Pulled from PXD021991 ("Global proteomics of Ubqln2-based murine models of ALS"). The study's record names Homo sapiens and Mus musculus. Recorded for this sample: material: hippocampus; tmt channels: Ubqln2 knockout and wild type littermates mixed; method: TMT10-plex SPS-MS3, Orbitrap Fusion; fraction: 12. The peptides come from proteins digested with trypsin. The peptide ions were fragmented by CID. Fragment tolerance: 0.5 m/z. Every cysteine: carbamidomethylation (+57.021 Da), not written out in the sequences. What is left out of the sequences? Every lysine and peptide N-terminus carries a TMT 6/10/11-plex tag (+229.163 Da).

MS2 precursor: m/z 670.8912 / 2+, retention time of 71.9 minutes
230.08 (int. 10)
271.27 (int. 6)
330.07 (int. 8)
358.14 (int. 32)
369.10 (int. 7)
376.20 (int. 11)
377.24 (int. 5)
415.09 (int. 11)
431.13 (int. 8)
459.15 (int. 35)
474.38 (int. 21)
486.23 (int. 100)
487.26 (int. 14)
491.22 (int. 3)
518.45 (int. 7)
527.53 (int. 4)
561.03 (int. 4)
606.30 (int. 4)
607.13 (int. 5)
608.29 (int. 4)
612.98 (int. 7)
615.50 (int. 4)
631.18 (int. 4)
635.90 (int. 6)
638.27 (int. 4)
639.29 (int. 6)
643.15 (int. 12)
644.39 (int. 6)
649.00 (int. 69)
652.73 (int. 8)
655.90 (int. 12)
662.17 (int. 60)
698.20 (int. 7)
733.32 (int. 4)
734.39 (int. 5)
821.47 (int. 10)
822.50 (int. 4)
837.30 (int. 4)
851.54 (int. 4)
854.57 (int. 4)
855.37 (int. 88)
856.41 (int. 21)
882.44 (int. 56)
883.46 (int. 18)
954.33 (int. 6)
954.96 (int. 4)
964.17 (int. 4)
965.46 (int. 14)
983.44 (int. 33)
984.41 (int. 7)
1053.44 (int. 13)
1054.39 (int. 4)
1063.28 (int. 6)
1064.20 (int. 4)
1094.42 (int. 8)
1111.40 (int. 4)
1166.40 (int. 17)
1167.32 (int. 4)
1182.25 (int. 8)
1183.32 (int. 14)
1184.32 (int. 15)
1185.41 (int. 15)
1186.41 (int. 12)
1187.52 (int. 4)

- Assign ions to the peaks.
  y4 = 486.23, y8 = 882.44, y9 +T = 983.44, b1 +Q = 358.14, b2 +T = 459.15, b4 +PS = 643.15, b6 +PD = 855.37, b7 +V = 954.33, b8 +V = 1053.44, y3-18 = 369.10, y9-18 = 965.46, b6-18 = 837.30, a1 = 330.07, a2 = 431.13, prec-18^2 = 662.17, y4 13C = 487.26, b6 13C = 856.41, y8 13C = 883.46, y9 13C = 984.41, b8 13C = 1054.39

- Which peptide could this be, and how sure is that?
  QTPSPDVVLR - 99%

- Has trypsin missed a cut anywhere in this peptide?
  None were missed.

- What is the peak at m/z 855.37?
  m/z 855.37: b6, the first 6 residues (QTPSPD), charge 1+.